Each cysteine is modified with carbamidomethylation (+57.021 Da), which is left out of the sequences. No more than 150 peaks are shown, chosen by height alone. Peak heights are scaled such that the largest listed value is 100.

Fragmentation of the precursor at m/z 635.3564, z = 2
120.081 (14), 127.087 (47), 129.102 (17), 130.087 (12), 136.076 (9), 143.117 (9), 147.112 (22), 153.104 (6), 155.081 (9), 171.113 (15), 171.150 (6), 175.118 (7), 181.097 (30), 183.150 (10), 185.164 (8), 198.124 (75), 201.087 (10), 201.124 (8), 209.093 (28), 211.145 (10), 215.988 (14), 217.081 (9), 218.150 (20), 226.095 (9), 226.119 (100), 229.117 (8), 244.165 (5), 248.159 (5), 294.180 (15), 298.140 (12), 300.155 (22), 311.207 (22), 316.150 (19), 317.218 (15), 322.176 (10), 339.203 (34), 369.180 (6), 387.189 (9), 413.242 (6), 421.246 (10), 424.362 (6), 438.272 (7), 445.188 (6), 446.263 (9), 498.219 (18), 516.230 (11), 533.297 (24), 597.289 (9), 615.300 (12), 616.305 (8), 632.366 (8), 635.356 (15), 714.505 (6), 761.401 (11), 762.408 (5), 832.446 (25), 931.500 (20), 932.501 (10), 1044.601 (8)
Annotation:
147.112 → y_1 +K
218.150 → y_2 +A
317.218 → y_3 +V
446.263 → y_4 +E
533.297 → y_5 +S
632.366 → y_6 +V
761.401 → y_7 +E
832.446 → y_8 +A
931.500 → y_9 +V
1044.601 → y_10 +I
155.081 → b_1 +[Delta:H(2)C(2)]-Q
226.119 → b_2 +A
339.203 → b_3 +I
438.272 → b_4 +V
129.102 → y_1-H2O
130.087 → y_1-NH3
201.124 → y_2-NH3
209.093 → b_2-NH3
322.176 → b_3-NH3
421.246 → b_4-NH3
127.087 → a_1
198.124 → a_2
311.207 → a_3
635.356 → precursor^2+
143.117 → internal VA-CO
171.113 → internal VA
201.087 → internal AE
217.081 → internal SE
229.117 → internal EV
298.140 → internal EVS-H2O
300.155 → internal VAE
316.150 → internal EVS
387.189 → internal AEVS
413.242 → internal IVAE
762.408 → y_7 isotope
932.501 → y_9 isotope
Peptide call: [Delta:H(2)C(2)]-QAIVAEVSEVAK [high]
Modifications: an acetaldehyde adduct on the N-terminus
Calculated monoisotopic mass: 1268.6976 Da
Precursor error: +0.5 ppm
Backbone bonds with an ion: 11 of 11
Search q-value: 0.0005
Protein match: Large ribosomal subunit protein uL10 (rplJ, B4EYV1)
Residues: 9-20
Organism: Proteus mirabilis
Residues whose order the peaks leave open: none

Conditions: Species in the dataset: Candida albicans and Proteus mirabilis HI4320. Enzymatic digestion was performed using trypsin. The data come from Q Exactive HF.